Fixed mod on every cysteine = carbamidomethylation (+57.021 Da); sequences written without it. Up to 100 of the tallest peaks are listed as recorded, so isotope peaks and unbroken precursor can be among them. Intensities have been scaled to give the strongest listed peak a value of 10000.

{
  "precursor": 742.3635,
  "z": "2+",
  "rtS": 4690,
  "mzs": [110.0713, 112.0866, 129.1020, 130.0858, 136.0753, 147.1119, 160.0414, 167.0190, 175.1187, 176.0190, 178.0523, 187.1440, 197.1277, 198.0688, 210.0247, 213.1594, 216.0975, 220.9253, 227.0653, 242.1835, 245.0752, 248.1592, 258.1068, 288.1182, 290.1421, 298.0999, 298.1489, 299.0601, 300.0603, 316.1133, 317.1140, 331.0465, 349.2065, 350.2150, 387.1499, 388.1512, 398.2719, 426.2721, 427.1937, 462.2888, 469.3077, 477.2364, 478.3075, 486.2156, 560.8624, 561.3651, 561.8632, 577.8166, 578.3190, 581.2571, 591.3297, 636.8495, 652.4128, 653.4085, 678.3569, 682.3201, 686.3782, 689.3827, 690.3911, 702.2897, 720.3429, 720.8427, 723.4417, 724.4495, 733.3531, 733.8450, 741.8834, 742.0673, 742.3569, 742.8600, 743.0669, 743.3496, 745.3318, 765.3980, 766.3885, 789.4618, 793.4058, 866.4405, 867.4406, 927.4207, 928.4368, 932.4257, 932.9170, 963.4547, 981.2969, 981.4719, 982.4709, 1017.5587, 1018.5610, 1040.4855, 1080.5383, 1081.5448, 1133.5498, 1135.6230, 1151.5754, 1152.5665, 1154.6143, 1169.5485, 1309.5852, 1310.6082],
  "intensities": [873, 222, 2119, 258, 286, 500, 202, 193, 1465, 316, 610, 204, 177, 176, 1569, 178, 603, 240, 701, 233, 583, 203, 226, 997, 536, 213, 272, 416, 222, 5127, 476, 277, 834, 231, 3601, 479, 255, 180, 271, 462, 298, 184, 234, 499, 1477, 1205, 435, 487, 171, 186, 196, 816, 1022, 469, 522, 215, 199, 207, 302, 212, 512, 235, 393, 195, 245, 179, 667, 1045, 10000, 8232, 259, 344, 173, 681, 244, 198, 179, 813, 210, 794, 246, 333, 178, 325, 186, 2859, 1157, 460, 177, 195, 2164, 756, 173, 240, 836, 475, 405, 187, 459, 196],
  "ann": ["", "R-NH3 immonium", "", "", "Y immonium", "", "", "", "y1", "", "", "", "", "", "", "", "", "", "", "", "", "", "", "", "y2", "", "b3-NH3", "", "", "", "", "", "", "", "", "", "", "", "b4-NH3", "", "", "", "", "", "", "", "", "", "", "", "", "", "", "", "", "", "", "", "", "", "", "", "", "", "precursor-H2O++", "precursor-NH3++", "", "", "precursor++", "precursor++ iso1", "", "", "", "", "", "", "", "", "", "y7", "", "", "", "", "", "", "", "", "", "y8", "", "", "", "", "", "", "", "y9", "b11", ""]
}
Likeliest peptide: TGREIPYTFEDR
Match confidence: 0.90
Alternatives: none
Mods: none | Theoretical neutral mass: 1482.7103 Da | Precursor error: +1.4 ppm | Explained intensity: 32% | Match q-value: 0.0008 | Neutral mass: 1482.712 Da | Order not shown by the fragments: T1-R3, P6-E10

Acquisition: Organisms in this study: Homo sapiens and Mus musculus. Digested with trypsin. Source instrument: Q Exactive.